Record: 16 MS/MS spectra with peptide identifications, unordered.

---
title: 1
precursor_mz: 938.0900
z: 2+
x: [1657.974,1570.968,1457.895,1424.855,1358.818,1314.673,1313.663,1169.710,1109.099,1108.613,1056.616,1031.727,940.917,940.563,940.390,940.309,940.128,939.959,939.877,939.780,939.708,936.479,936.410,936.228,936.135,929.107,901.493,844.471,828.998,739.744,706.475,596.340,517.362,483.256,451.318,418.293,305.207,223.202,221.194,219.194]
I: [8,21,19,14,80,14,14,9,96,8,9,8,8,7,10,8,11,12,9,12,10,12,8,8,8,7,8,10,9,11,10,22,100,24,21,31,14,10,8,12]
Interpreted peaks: 451.318 = y1; 706.475 = y4; 1031.727 = y7; 1358.818 = y10; 1457.895 = y11; 418.293 = b1; 517.362 = b2; 844.471 = b5; 1056.616 = b7; 1169.710 = b8; 1424.855 = b11
Hits:
  (+304.21)-LVPDDVIIGVVK(+304.21) (confidence 0.99)
Modified residues: an iTRAQ 8-plex tag on the N-terminus and an iTRAQ 8-plex tag on K12; Calculated mass: 1874.1702 Da; Mass error: -2.5 ppm; Share of listed intensity explained: 43%; Taxon: Phaeodactylum tricornutum; Measured neutral mass: 1874.165 Da; Stretches of unproven order: P3-D5, V6-I7, G9-V11

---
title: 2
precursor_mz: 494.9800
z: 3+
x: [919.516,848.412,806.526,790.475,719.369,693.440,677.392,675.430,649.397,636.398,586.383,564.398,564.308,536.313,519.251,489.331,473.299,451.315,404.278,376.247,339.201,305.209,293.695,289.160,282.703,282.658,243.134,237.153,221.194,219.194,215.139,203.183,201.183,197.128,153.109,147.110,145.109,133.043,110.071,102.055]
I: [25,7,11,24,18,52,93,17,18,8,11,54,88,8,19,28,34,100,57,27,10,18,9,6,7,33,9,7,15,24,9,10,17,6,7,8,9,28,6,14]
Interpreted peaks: 451.315 = y1; 564.398 = y2; 282.703 = y2 2+; 693.440 = y3; 806.526 = y4; 404.278 = b1; 564.308 = b2; 677.392 = b3; 790.475 = b4; 919.516 = b5; 675.430 = y3-H2O; 536.313 = a2; 649.397 = a3; 215.139 = internal IE-CO; 243.134 = internal IE; 102.055 = imm E; 133.043 = imm C(cam); 305.209 = cleaved tag
Hits:
  (+304.21)-VC(+57.02)LIELK(+304.21) (confidence 0.99)
Modified residues: an iTRAQ 8-plex tag on the N-terminus, carbamidomethylation on C2 and an iTRAQ 8-plex tag on K7; Calculated mass: 1481.9101 Da; Mass error: +5.4 ppm; Share of listed intensity explained: 66%; Taxon: Phaeodactylum tricornutum; Measured neutral mass: 1481.918 Da; Stretches of unproven order: none

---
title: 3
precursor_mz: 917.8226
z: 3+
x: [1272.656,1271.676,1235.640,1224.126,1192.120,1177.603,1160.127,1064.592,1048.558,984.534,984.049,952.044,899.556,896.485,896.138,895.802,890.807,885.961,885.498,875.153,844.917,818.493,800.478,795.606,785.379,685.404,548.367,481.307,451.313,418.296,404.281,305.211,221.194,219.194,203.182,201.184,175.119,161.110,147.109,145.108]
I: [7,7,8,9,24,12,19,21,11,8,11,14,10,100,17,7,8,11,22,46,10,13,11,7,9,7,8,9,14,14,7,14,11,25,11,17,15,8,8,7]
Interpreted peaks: 175.119 = y1; 885.498 = y7; 1048.558 = y8; 1177.603 = y9; 984.049 = y13 2+; 785.379 = b4; 952.044 = y13-CH4SO 2+; 1224.126 = b15-NH3 2+; 481.307 = a2; 896.485 = prec-CH4SO 3+; 305.211 = cleaved tag
Hits:
  (+304.21)-GFM(+15.99)EPM(+15.99)LK(+304.21)EYPNC(+57.02)LILR (confidence 0.90)
Modified residues: an iTRAQ 8-plex tag on the N-terminus, oxidation on M3, oxidation on M6, an iTRAQ 8-plex tag on K8 and carbamidomethylation on C13; Calculated mass: 2750.4419 Da; Mass error: +1.5 ppm; Share of listed intensity explained: 38%; Taxon: Phaeodactylum tricornutum; Measured neutral mass: 2750.446 Da; Stretches of unproven order: G1-E4, P5-K8, P11-L16

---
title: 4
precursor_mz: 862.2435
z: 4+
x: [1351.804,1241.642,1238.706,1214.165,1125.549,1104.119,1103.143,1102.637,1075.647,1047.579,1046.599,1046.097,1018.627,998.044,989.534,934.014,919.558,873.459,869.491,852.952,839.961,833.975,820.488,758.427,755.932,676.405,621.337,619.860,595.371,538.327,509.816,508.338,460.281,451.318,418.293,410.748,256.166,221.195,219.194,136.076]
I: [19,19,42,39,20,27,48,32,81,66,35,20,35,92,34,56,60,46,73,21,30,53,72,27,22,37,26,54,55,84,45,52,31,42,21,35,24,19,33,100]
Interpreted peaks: 451.318 = y1; 508.338 = y2; 595.371 = y3; 758.427 = y4; 873.459 = y5; 621.337 = y9 2+; 755.932 = y11 2+; 833.975 = y13 2+; 869.491 = y14 2+; 934.014 = y15 2+; 998.044 = y16 2+; 1047.579 = y17 2+; 1104.119 = y18 2+; 1214.165 = y20 2+; 418.293 = b1; 820.488 = b5; 919.558 = b6; 1018.627 = b7; 1075.647 = b8; 1238.706 = b9; 1351.804 = b10; 1046.097 = b17 2+; 1102.637 = b18 2+; 989.534 = y16-NH3 2+; 256.166 = internal VVG; 136.076 = imm Y; 1046.599 = b17 2+ isotope; 1103.143 = b18 2+ isotope
Hits:
  (+304.21)-ISMLAVVGYLVQEAGVRLPGTIDYSGK(+304.21) isolated at M+1 (confidence 0.90)
Modified residues: an iTRAQ 8-plex tag on the N-terminus and an iTRAQ 8-plex tag on K27; Calculated mass: 3443.9312 Da; Share of listed intensity explained: 75%; Measured neutral mass: 3444.945 Da (M+1 peak); Stretches of unproven order: S2-A5, G15-V16, P19-I22

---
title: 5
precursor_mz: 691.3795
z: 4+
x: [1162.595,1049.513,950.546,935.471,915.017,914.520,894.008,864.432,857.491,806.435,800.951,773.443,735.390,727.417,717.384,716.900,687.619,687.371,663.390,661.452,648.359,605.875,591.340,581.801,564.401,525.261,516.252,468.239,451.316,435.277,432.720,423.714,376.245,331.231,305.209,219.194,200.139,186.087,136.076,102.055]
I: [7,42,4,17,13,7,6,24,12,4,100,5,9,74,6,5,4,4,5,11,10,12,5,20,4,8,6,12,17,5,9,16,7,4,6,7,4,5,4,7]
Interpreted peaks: 451.316 = y1; 435.277 = y4 2+; 605.875 = y7 2+; 663.390 = y8 2+; 727.417 = y10 2+; 800.951 = y11 2+; 857.491 = y12 2+; 914.520 = y13 2+; 376.245 = b1; 591.340 = b4; 648.359 = b5; 735.390 = b6; 864.432 = b7; 935.471 = b8; 1049.513 = b9; 1162.595 = b10; 717.384 = b6-H2O; 186.087 = internal AN; 102.055 = imm E; 136.076 = imm Y; 305.209 = cleaved tag; 915.017 = y13 2+ isotope
Hits:
  (+304.21)-AGTGGSEANIFAGDLLDVYRK(+304.21) (confidence 0.99)
Modified residues: an iTRAQ 8-plex tag on the N-terminus and an iTRAQ 8-plex tag on K21; Calculated mass: 2761.4860 Da; Mass error: +1.0 ppm; Share of listed intensity explained: 75%; Taxon: Phaeodactylum tricornutum; Measured neutral mass: 2761.489 Da; Stretches of unproven order: G2-G4, A12-G13, L15-D17, V18-R20

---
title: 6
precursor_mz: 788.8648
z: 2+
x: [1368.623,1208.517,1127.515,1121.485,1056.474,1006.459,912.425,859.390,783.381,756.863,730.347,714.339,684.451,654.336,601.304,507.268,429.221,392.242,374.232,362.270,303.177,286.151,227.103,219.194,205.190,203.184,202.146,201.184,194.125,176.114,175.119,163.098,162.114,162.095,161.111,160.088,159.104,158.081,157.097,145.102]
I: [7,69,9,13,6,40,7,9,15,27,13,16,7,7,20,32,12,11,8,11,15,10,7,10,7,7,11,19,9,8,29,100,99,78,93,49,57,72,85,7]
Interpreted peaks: 175.119 = y1; 303.177 = y2; 392.242 = b1; 507.268 = b2; 654.336 = b3; 783.381 = b4; 912.425 = b5; 1056.474 = b7; 1127.515 = b8; 286.151 = y2-NH3; 601.304 = y6-CH4SO; 730.347 = y7-CH4SO; 859.390 = y8-CH4SO; 1006.459 = y9-CH4SO; 1121.485 = y10-CH4SO; 756.863 = prec-CH4SO 2+
Hits:
  (+304.21)-SDFEESGAM(+15.99)QR (confidence 0.90)
Modified residues: an iTRAQ 8-plex tag on the N-terminus and oxidation on M9; Calculated mass: 1575.7142 Da; Mass error: +0.5 ppm; Share of listed intensity explained: 24%; Taxon: Phaeodactylum tricornutum; Measured neutral mass: 1575.715 Da; Stretches of unproven order: S6-G7

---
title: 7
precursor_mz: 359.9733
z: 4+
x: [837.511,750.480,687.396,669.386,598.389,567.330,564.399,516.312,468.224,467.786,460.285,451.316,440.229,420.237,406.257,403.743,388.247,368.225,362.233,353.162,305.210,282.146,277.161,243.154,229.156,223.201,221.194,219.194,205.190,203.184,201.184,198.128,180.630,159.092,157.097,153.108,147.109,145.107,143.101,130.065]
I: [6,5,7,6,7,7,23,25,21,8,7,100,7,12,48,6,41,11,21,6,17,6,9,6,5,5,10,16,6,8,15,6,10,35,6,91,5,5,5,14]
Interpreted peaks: 451.316 = y1; 564.399 = y2; 750.480 = y3; 837.511 = y4; 467.786 = y5 2+; 516.312 = y6 2+; 406.257 = b1; 687.396 = b4; 669.386 = b4-H2O; 282.146 = internal PPS; 468.224 = internal PPSW; 159.092 = imm W; 305.210 = cleaved tag
Hits:
  (+304.21)-TPPSWLK(+304.21) (confidence 0.99)
Modified residues: an iTRAQ 8-plex tag on the N-terminus and an iTRAQ 8-plex tag on K7; Calculated mass: 1435.8649 Da; Mass error: -0.5 ppm; Share of listed intensity explained: 47%; Taxon: Phaeodactylum tricornutum; Measured neutral mass: 1435.864 Da; Stretches of unproven order: none

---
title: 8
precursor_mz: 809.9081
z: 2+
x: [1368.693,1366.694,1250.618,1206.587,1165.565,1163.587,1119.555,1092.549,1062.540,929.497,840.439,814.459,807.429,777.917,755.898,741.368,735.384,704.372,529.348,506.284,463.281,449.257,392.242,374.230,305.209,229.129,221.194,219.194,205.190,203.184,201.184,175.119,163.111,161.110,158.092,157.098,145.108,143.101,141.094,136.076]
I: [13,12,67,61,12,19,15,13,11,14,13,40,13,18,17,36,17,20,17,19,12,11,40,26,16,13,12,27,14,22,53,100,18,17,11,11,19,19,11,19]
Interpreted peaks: 175.119 = y1; 392.242 = b1; 463.281 = b2; 741.368 = b4; 840.439 = b5; 158.092 = y1-NH3; 814.459 = y7-CH4SO; 1092.549 = y9-CH4SO; 1163.587 = y10-CH4SO; 777.917 = prec-CH4SO 2+; 136.076 = imm Y
Hits:
  (+304.21)-SAYDVC(+57.02)M(+15.99)ALLR (confidence 0.99)
Modified residues: an iTRAQ 8-plex tag on the N-terminus, carbamidomethylation on C6 and oxidation on M7; Calculated mass: 1617.8162 Da; Mass error: -9.0 ppm; Share of listed intensity explained: 35%; Taxon: Phaeodactylum tricornutum; Measured neutral mass: 1617.802 Da; Stretches of unproven order: Y3-D4, C6-L10

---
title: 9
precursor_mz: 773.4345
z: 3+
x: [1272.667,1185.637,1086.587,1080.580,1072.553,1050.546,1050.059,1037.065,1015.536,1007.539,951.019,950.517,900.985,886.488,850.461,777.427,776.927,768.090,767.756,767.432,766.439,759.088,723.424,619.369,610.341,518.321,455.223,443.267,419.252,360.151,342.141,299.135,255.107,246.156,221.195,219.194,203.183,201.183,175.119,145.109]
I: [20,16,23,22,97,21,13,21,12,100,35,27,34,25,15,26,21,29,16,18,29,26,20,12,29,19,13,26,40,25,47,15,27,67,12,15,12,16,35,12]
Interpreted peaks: 175.119 = y1; 246.156 = y2; 443.267 = y7 2+; 776.927 = y14 2+; 850.461 = y15 2+; 900.985 = y16 2+; 950.517 = y17 2+; 419.252 = b1; 518.321 = b2; 619.369 = b3; 766.439 = b4; 1037.065 = b16 2+; 1080.580 = y9-NH3; 767.432 = prec-H2O 3+; 767.756 = prec-NH3 3+; 768.090 = prec-NH3 3+ isotope; 777.427 = y14 2+ isotope; 951.019 = y17 2+ isotope
Hits:
  (+304.21)-NVTFPVASTPDRIIQEAR (confidence 0.90)
Modified residues: an iTRAQ 8-plex tag on the N-terminus; Calculated mass: 2317.2697 Da; Mass error: +5.2 ppm; Share of listed intensity explained: 45%; Taxon: Phaeodactylum tricornutum; Measured neutral mass: 2317.282 Da; Stretches of unproven order: P5-D11, R12-E16

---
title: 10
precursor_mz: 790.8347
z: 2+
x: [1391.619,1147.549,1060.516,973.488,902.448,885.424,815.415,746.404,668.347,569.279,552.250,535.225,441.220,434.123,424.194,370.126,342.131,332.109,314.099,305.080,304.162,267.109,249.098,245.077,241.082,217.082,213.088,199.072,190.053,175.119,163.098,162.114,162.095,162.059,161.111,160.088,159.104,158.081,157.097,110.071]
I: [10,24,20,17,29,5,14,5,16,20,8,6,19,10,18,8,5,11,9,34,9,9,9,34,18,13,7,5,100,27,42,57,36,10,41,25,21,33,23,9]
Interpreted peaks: 175.119 = y1; 304.162 = y2; 441.220 = y3; 569.279 = y4; 668.347 = y5; 815.415 = y6; 902.448 = y7; 973.488 = y8; 1060.516 = y9; 1147.549 = y10; 1391.619 = y12; 190.053 = b1; 305.080 = b2; 434.123 = b3; 424.194 = y3-NH3; 552.250 = y4-NH3; 885.424 = y7-NH3; 241.082 = b2-CH4SO; 370.126 = b3-CH4SO; 162.059 = a1; 199.072 = internal ES-H2O; 217.082 = internal ES; 245.077 = internal DE; 249.098 = internal HE-H2O; 267.109 = internal HE; 314.099 = internal DES-H2O; 332.109 = internal DES; 110.071 = imm H
Hits:
  (+42.01)-M(+15.99)DESSASFVQHER (confidence 0.99)
Modified residues: acetylation on the N-terminus and oxidation on M1; Calculated mass: 1579.6573 Da; Mass error: -1.5 ppm; Share of listed intensity explained: 63%; Taxon: Phaeodactylum tricornutum; Measured neutral mass: 1579.655 Da; Stretches of unproven order: none

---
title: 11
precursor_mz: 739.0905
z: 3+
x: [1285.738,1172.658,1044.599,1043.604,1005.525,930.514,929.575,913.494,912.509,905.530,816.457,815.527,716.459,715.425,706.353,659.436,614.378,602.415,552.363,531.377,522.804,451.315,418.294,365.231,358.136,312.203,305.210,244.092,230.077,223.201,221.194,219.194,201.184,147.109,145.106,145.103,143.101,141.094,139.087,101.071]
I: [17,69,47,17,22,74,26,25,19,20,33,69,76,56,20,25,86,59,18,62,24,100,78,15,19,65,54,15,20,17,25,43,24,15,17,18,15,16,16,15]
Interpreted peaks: 451.315 = y1; 614.378 = y2; 715.425 = y3; 930.514 = y5; 1043.604 = y6; 418.294 = b1; 531.377 = b2; 602.415 = b3; 659.436 = b4; 716.459 = b5; 815.527 = b6; 929.575 = b7; 1044.599 = b8; 1172.658 = b9; 1285.738 = b10; 912.509 = y5-H2O; 913.494 = y5-NH3; 230.077 = internal ND; 244.092 = internal DQ; 358.136 = internal NDQ; 101.071 = imm Q; 305.210 = cleaved tag
Hits:
  (+304.21)-ILAGGVNDQINTTYK(+304.21) (confidence 0.99)
Modified residues: an iTRAQ 8-plex tag on the N-terminus and an iTRAQ 8-plex tag on K15; Calculated mass: 2214.2470 Da; Mass error: +1.2 ppm; Share of listed intensity explained: 71%; Taxon: Phaeodactylum tricornutum; Measured neutral mass: 2214.250 Da; Stretches of unproven order: N11-T12

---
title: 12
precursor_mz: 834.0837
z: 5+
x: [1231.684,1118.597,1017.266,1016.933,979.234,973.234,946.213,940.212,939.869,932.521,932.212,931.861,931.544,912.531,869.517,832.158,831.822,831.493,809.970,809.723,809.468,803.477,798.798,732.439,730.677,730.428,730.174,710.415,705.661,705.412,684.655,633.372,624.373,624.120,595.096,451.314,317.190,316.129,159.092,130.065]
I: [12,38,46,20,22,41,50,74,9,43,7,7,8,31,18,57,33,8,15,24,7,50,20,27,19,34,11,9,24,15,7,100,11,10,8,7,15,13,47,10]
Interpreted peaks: 633.372 = y5; 317.190 = y5 2+; 732.439 = y6; 803.477 = y7; 932.521 = y8; 1118.597 = y9; 1231.684 = y10; 798.798 = b14 3+; 831.822 = b15 3+; 869.517 = b16 3+; 912.531 = b17 3+; 946.213 = b18 3+; 979.234 = b19 3+; 1016.933 = b20 3+; 316.129 = internal WE; 159.092 = imm W; 832.158 = b15 3+ isotope; 1017.266 = b20 3+ isotope
Hits:
  (+304.21)-IK(+304.21)PSPETEAEK(+304.21)GTLVLETVLWEAVPTFLR (confidence 0.90)
Modified residues: an iTRAQ 8-plex tag on the N-terminus, an iTRAQ 8-plex tag on K2 and an iTRAQ 8-plex tag on K11; Calculated mass: 4165.3807 Da; Mass error: +0.3 ppm; Share of listed intensity explained: 64%; Taxon: Phaeodactylum tricornutum; Measured neutral mass: 4165.382 Da; Stretches of unproven order: I1-L14, P25-R29

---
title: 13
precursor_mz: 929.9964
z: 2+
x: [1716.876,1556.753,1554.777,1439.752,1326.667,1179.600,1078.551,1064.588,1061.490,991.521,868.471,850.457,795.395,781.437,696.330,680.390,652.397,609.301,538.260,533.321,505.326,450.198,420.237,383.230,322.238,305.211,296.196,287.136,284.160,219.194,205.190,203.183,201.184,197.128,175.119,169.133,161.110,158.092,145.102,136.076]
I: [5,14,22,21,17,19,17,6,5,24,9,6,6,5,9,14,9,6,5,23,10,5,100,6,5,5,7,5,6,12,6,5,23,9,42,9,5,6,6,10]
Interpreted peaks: 175.119 = y1; 538.260 = y4; 609.301 = y5; 696.330 = y6; 795.395 = y7; 991.521 = y9; 1078.551 = y10; 1179.600 = y11; 1326.667 = y12; 1439.752 = y13; 420.237 = b1; 533.321 = b2; 680.390 = b3; 781.437 = b4; 868.471 = b5; 1064.588 = b7; 158.092 = y1-NH3; 287.136 = y2-NH3; 450.198 = y3-NH3; 850.457 = b5-H2O; 505.326 = a2; 652.397 = a3; 169.133 = internal PV-CO; 197.128 = internal PV; 284.160 = internal SPV; 296.196 = internal PVV; 383.230 = internal SPVV; 136.076 = imm Y; 305.211 = cleaved tag
Hits:
  (+304.21)-DLFTSPVVSAAYER (confidence 0.99)
Modified residues: an iTRAQ 8-plex tag on the N-terminus; Calculated mass: 1857.9779 Da; Mass error: +0.2 ppm; Share of listed intensity explained: 79%; Taxon: Phaeodactylum tricornutum; Measured neutral mass: 1857.978 Da; Stretches of unproven order: P6-V7, A11-E13

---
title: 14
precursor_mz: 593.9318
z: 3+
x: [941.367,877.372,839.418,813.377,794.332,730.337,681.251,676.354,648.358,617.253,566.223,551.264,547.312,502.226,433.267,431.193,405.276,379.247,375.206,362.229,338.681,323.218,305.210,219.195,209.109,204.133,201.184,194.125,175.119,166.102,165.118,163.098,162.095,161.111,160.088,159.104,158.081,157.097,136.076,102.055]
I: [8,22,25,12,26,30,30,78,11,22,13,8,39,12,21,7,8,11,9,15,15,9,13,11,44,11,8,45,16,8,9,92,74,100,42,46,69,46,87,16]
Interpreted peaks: 175.119 = y1; 566.223 = y4; 681.251 = y5; 794.332 = y6; 941.367 = y7; 362.229 = b1; 433.267 = b2; 547.312 = b3; 676.354 = b4; 839.418 = b5; 502.226 = y4-CH4SO; 617.253 = y5-CH4SO; 730.337 = y6-CH4SO; 877.372 = y7-CH4SO; 405.276 = a2; 648.358 = a4; 102.055 = imm E; 136.076 = imm Y; 305.210 = cleaved tag
Hits:
  (+304.21)-GANEYM(+15.99)LDEM(+15.99)DR (confidence 0.99)
Modified residues: an iTRAQ 8-plex tag on the N-terminus, oxidation on M6 and oxidation on M10; Calculated mass: 1778.7758 Da; Mass error: -1.3 ppm; Share of listed intensity explained: 42%; Taxon: Phaeodactylum tricornutum; Measured neutral mass: 1778.774 Da; Stretches of unproven order: E9-D11

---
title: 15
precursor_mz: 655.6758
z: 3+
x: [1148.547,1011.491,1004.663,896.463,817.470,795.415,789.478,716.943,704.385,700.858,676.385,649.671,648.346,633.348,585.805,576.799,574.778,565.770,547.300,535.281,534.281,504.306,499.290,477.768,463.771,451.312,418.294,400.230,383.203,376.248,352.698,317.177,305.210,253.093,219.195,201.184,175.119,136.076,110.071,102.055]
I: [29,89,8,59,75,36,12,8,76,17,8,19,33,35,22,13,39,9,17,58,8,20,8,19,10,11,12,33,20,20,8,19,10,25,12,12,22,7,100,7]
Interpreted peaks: 175.119 = y1; 400.230 = y4; 547.300 = y5; 648.346 = y6; 795.415 = y7; 896.463 = y8; 1011.491 = y9; 1148.547 = y10; 574.778 = y10 2+; 376.248 = b1; 504.306 = b2; 633.348 = b3; 704.385 = b4; 817.470 = b5; 477.768 = b6 2+; 535.281 = b7 2+; 585.805 = b8 2+; 383.203 = y4-NH3; 565.770 = y10-H2O 2+; 576.799 = b8-H2O 2+; 700.858 = b10-H2O 2+; 789.478 = a5; 649.671 = prec-H2O 3+; 253.093 = internal HD; 102.055 = imm E; 110.071 = imm H; 305.210 = cleaved tag
Hits:
  (+304.21)-AQEALHDTFTFPGAR (confidence 0.99)
Modified residues: an iTRAQ 8-plex tag on the N-terminus; Calculated mass: 1964.0059 Da; Mass error: -0.2 ppm; Share of listed intensity explained: 88%; Taxon: Phaeodactylum tricornutum; Measured neutral mass: 1964.006 Da; Stretches of unproven order: P12-A14

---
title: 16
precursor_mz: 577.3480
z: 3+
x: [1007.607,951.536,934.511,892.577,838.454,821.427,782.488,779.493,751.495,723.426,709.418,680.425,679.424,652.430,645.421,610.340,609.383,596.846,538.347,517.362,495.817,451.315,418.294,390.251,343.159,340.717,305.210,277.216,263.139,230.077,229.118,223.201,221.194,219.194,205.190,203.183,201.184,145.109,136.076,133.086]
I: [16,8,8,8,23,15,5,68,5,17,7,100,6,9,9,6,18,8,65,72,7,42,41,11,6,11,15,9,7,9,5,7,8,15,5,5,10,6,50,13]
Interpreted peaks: 451.315 = y1; 538.347 = y2; 609.383 = y3; 723.426 = y4; 838.454 = y5; 951.536 = y6; 418.294 = b1; 517.362 = b2; 680.425 = b3; 779.493 = b4; 892.577 = b5; 1007.607 = b6; 821.427 = y5-NH3; 934.511 = y6-NH3; 652.430 = a3; 751.495 = a4; 229.118 = internal ID; 230.077 = internal DN; 263.139 = internal VY; 343.159 = internal IDN; 136.076 = imm Y; 305.210 = cleaved tag
Hits:
  (+304.21)-IVYVIDNASK(+304.21) (confidence 0.99)
Modified residues: an iTRAQ 8-plex tag on the N-terminus and an iTRAQ 8-plex tag on K10; Calculated mass: 1729.0235 Da; Mass error: -0.8 ppm; Share of listed intensity explained: 81%; Taxon: Phaeodactylum tricornutum; Measured neutral mass: 1729.022 Da; Stretches of unproven order: none

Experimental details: The biological source of the sample is Phaeodactylum tricornutum. The proteins were cleaved with trypsin. Instrument used: LTQ Orbitrap Velos.